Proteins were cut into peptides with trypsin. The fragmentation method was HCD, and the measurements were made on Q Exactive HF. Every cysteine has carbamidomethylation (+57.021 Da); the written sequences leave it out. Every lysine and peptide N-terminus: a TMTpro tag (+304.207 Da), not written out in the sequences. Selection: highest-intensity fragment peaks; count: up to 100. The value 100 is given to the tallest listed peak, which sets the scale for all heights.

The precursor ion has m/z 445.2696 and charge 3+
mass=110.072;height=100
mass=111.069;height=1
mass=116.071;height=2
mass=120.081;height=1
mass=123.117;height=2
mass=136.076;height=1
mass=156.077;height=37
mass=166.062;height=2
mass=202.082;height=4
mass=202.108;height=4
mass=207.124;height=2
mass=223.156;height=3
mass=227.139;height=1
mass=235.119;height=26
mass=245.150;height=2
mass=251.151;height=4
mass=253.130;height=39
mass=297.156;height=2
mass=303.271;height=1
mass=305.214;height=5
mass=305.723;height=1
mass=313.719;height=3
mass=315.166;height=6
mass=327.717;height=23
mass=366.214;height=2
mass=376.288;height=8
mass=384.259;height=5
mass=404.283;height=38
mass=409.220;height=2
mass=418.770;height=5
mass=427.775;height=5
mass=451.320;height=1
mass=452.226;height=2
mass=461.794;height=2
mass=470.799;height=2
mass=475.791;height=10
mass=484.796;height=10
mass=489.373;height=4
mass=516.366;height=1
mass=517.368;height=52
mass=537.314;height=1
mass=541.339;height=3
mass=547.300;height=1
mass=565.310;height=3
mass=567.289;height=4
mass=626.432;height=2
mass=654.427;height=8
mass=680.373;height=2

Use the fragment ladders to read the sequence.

The precursor m/z of 445.2696 at charge 3+ translates to a neutral mass of 1332.787 Da.

We read the y series from the C-terminus, starting from water plus a proton (19.018):
y1 156.077: +137.059 = H
y2 253.130: +97.053 = P
y3 366.214: +113.084 = L/I
y5 567.289: +201.075 = a gap that could be N + S
y6 680.373: +113.084 = L/I
Remainder from the last y ion to MH+: 653.42 = an unresolved gap

b-ion series, N-terminus onward, starting at 1.007 (a proton):
b1 404.283: +403.276 = V with the terminal +304.21
b2 517.368: +113.085 = L/I
b3 654.427: +137.059 = H

So far the sequence reads VLHL<gap 201.075>LPH, with masses in place of the unread parts. Read L as L or I.

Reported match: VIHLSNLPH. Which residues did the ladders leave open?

The gap of 201.075 is SN, calculated 201.075.
Total: 1332.784 Da calculated, 1332.787 Da from the precursor.

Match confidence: very strong, 99%
Explained peaks: 110.07: imm. H, 156.08: y_1, 202.08: internal-SN, 223.16: internal-IH-CO, 235.12: y_2-H2O, 251.15: internal-IH, 253.13: y_2, 297.16: internal-LSN-H2O, 305.21: whole tag, 315.17: internal-LSN, 327.72: b_3++, 366.21: y_3, 376.29: a_1, 384.26: b_4++, 404.28: b_1, 409.22: y_7++, 418.77: b_5-H2O++, 427.78: b_5++, 452.23: internal-HLSN, 475.79: b_6-H2O++, 484.80: b_6++, 489.37: a_2, 517.37: b_2, 541.34: b_7++, 567.29: y_5, 626.43: a_3, 654.43: b_3, 680.37: y_6